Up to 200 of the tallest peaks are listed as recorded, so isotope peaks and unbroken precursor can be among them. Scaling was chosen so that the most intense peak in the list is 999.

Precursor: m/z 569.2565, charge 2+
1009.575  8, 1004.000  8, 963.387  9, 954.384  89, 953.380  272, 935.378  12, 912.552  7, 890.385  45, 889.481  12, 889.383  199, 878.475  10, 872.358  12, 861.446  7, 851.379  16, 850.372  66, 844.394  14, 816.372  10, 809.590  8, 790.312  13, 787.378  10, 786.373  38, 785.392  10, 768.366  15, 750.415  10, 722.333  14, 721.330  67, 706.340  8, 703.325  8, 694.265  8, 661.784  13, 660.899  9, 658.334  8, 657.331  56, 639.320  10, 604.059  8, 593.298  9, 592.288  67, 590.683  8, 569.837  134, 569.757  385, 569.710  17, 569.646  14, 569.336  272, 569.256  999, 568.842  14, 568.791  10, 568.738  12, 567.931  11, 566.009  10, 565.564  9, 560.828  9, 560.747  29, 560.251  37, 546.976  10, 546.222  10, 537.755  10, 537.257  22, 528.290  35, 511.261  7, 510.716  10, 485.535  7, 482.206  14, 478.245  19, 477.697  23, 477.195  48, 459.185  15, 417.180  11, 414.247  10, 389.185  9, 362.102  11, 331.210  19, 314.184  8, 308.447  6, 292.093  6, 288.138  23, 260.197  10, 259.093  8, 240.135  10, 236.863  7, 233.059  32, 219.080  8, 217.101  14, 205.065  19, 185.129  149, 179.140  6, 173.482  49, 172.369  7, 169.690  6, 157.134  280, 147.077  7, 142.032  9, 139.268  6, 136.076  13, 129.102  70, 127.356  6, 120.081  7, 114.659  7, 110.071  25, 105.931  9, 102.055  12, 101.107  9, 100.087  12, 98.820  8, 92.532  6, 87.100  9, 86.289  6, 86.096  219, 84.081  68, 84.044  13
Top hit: ALCEENM[Oxidation]RGV
Confidence: 0.99
Lower-ranked matches: n/a
Molecular formula: C44H76N14O17S2 | Explained intensity: 66% | Bond coverage: 8 of 9 | Taxon: Homo sapiens | Neutral mass: 1136.498 Da
Fragment matches:
mz,ion
331.21,y3
478.25,y4
592.29,y5
721.33,y6
850.37,y7
953.38,y8
477.20,y8++
185.13,b2
288.14,b3
417.18,b4
546.22,b5
482.21,b8++
510.72,b9++
314.18,y3-NH3
414.25,y4-CH4SO
528.29,y5-CH4SO
657.33,y6-CH4SO
703.33,y6-H2O
786.37,y7-CH4SO
889.38,y8-CH4SO
935.38,y8-H2O
157.13,a2
389.19,a4
537.26,precursor-CH4SO++
560.25,precursor-H2O++
569.26,precursor++
205.07,CE-CO internal
217.10,LC internal
233.06,CE internal
259.09,EE internal
362.10,CEE internal
84.04,E-H2O immonium
86.10,L/I immonium
102.06,E immonium
87.10,L/I immonium isotope
477.70,y8++ isotope
537.76,precursor-CH4SO++ isotope
658.33,y6-CH4SO isotope
722.33,y6 isotope
787.38,y7-CH4SO isotope
851.38,y7 isotope
890.39,y8-CH4SO isotope
954.38,y8 isotope

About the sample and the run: The sample was obtained from Homo sapiens. Conditions of this sample: run type: fraction series; strain: SK-N-MC expressing HLA-A*02:01; material: cells; health: Ewing sarcoma; treatment: interferon gamma; dose: 100 IU/mL; time: 24 h; extract: HLA class I peptides (bb7.2 immunoprecipitation); fraction: 5. No protease step here; the peptides were measured undigested. For these measurements the instrument was Orbitrap Fusion and fragmentation was done by HCD.